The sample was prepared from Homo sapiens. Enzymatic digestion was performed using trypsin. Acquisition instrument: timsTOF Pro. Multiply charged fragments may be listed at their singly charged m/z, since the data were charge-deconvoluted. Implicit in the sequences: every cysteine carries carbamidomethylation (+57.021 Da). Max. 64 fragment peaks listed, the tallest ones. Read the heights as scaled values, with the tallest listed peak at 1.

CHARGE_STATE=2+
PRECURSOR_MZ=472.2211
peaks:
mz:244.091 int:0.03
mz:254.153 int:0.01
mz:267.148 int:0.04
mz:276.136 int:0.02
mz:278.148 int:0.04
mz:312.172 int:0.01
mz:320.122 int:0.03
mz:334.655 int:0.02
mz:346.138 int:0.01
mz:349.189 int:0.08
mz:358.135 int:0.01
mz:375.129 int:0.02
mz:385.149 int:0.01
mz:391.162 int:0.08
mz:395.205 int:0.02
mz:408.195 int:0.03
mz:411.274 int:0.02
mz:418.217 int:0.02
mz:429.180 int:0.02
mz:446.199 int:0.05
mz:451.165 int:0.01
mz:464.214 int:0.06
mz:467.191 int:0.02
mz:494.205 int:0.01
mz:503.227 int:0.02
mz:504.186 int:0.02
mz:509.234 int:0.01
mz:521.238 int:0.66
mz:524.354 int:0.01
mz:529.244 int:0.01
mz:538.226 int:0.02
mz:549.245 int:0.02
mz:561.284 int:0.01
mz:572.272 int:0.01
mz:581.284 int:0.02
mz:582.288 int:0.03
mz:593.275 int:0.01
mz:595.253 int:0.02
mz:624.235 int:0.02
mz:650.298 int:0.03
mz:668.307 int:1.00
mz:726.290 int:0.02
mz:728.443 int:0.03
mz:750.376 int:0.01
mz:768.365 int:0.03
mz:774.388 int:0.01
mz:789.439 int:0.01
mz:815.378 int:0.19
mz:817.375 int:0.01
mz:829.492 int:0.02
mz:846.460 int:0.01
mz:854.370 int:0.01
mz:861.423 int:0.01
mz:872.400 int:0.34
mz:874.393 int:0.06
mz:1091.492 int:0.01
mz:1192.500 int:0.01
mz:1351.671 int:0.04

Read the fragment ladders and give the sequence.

Precursor at m/z 472.2211 and 2+, hence neutral mass 942.428 Da.

Series: y; read from: C-terminus; start: water plus a proton (19.018):
y2 278.148: +259.130 = a gap (could be K + M, in either order)
y3 349.189: +71.041 = A
y4 464.214: +115.025 = D
y5 521.238: +57.024 = G
y6 668.307: +147.069 = F
y7 815.378: +147.071 = F
y8 872.400: +57.022 = G
Last y ion to whole peptide (MH+): 71.03 = A

b-ion series, N-terminus onward, starting at 1.007 (a proton):
b? 276.136: +275.129 = a gap (could be F + Q, or K + M(+15.99), in either order)
b? 595.253: +319.117 = a gap, not read here
Remainder from the last b ion to MH+ minus water: 330.17 = a gap, not read here

Reading, N- to C-terminus: AGFFGDA<259.130> (unresolved stretches are given as masses).

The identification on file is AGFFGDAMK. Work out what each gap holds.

The gap of 259.130 is MK, calculated 259.135.
The whole peptide comes to 942.427 Da, against 942.428 measured.

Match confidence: confident
Assigned peaks:
  244.09 GDA internal
  276.14 b(3)
  278.15 y(2)
  320.12 FGD internal
  334.66 y(6)++
  349.19 y(3)
  391.16 FGDA internal
  408.20 y(7)++
  446.20 y(4)-H2O
  464.21 y(4)
  467.19 FFGD internal
  503.23 y(5)-H2O
  521.24 y(5)
  595.25 b(6)
  650.30 y(6)-H2O
  668.31 y(6)
  815.38 y(7)
  854.37 y(8)-H2O
  872.40 y(8)